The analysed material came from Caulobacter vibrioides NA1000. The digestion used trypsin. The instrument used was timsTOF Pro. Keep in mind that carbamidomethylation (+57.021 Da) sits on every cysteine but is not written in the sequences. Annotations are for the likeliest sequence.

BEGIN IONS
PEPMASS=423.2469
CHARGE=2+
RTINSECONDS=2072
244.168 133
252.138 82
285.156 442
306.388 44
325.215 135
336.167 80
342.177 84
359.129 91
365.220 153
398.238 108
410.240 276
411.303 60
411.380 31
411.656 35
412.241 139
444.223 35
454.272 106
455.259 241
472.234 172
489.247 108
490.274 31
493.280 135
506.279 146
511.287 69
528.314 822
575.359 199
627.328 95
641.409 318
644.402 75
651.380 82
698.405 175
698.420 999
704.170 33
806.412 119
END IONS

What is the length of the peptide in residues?
8 residues long.

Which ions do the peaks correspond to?
y2: 244.168
int LGN: 285.156
int GLGN: 342.177
int LGNL: 398.238
y4-NH3: 454.272
b5: 489.247
y5-NH3: 511.287
y5: 528.314
y6: 641.409
y7: 698.420

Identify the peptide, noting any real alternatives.
1. FGLGNLPK: 99%

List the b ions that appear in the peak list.
b5.

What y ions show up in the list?
y2, y5, y6 and y7.